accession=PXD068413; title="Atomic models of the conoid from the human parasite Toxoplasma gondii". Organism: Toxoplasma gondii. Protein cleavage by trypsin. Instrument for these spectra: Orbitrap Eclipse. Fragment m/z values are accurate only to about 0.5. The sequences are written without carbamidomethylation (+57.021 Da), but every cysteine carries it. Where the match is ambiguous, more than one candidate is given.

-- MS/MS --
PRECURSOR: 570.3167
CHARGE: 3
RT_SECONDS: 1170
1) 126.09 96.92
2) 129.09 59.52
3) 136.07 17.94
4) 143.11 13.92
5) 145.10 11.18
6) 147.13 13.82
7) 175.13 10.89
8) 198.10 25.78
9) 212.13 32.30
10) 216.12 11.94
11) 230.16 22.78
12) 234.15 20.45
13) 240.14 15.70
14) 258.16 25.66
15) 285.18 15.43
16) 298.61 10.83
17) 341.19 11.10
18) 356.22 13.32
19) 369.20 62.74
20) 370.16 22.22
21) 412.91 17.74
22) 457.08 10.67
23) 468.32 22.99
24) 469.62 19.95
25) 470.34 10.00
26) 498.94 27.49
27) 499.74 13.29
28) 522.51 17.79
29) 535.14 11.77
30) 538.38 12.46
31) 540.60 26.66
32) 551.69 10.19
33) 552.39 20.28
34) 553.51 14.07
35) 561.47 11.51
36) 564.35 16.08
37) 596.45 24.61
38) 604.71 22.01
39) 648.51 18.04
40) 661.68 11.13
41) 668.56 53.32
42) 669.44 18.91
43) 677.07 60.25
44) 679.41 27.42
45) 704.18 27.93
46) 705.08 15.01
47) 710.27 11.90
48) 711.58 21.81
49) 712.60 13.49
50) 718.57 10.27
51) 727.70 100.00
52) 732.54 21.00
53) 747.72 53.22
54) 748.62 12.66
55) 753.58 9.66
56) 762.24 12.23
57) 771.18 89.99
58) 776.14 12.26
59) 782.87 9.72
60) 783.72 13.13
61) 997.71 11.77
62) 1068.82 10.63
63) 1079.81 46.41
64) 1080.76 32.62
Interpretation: GSASAGAKPSALDKVPPR - 0.99
Modifications: none
Calculated mass: 1707.9268 Da
Mass error: +0.9 ppm
Matched intensity: 43%
Backbone bonds with an ion: 14 of 17
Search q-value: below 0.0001
From protein: Calmodulin (CAM1, A0A125YXA6)
Observed mass: 1707.928 Da
Order not shown by the fragments: G6-A7, S10-A11
Peaks accounted for: 145.10 is b2+, 175.13 is y1+, 198.10 is b3-H2O+, 216.12 is b3+, 285.18 is b4-H2O+, 356.22 is b5-H2O+ or y6++, 369.20 is y3+, 370.16 is y3+ M+1, 412.91 is y7++, 468.32 is y4+, 498.94 is y15+++, 540.60 is y10++, 551.69 is y17+++, 596.45 is y5+, 604.71 is y11++, 668.56 is y13++, 704.18 is y14++, 711.58 is y6+, 727.70 is b9+, 747.72 is y15++, 1079.81 is y10+, 1080.76 is y10+ M+1